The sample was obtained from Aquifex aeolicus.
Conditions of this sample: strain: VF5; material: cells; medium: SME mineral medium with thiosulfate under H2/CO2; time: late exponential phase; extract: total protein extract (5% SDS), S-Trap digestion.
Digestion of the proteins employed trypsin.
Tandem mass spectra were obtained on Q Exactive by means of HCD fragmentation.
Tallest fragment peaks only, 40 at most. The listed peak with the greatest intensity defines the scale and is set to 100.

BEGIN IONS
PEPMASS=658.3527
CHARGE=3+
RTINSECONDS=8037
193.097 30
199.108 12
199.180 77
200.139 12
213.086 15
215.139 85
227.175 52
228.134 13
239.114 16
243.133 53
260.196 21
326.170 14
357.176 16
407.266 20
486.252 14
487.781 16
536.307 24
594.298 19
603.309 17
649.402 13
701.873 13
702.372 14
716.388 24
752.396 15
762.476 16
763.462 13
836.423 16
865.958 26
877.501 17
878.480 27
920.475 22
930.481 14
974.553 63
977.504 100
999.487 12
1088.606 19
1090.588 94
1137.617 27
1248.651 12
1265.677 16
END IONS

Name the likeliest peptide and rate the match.
LENITHQYPDLIEFLK (0.99)

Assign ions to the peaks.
{"260.196": "y2", "407.266": "y3", "536.307": "y4", "762.476": "y6", "877.501": "y7", "974.553": "y8", "487.781": "y8(2+)", "1137.617": "y9", "1265.677": "y10", "701.873": "y11(2+)", "752.396": "y12(2+)", "865.958": "y14(2+)", "930.481": "y15(2+)", "243.133": "b2", "357.176": "b3", "836.423": "b7", "999.487": "b8", "1248.651": "y10-NH3", "215.139": "a2", "200.139": "internal NI-CO", "213.086": "internal PD", "228.134": "internal NI", "239.114": "internal TH", "326.170": "internal PDL", "702.372": "y11(2+) isotope"}
Apparently also in the isolation window: LIIGGFIEEGLR/2 at m/z 658.88, with b2 227.175, y5 603.309, y6 716.388, y9 977.504, y10 1090.588